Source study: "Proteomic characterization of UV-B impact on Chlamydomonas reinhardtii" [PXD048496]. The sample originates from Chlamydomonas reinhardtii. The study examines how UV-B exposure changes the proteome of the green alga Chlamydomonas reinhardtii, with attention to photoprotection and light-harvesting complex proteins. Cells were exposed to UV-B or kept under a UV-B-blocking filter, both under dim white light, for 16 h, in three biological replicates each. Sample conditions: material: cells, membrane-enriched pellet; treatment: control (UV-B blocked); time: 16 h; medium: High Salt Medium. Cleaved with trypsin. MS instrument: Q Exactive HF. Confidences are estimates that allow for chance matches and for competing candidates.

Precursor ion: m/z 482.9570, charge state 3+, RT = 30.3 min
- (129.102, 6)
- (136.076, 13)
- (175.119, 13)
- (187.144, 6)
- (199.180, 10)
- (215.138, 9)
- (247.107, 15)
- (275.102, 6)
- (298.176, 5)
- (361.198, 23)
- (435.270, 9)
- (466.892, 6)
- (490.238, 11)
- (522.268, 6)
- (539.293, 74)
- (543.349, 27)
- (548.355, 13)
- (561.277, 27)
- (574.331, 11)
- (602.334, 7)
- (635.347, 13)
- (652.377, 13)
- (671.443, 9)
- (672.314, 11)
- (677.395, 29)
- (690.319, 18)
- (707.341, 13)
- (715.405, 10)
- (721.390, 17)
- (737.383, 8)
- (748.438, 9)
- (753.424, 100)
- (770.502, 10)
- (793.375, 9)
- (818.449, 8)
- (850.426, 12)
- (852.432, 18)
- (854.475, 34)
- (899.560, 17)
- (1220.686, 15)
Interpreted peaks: 543.349 [y5]; 671.443 [y6]; 899.560 [y8]; 1220.686 [y11]; 129.102 [y1-18]; 215.138 [y4-17^2]; 602.334 [y11-17^2]; 199.180 [a2]; 136.076 [Y immonium]
Candidates: {"LLGTYEVKPVLSK": 0.90}
Modifications: none | Intensity explained: 17% | Cleavages seen: 4 of 12 | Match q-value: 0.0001 | Protein: Uncharacterized protein (CHLRE_05g237050v5, A0A2K3DSZ0) | Protein positions: 175-187 | Residues the ladder does not order: G3-Y5, E6-V7, P9-K13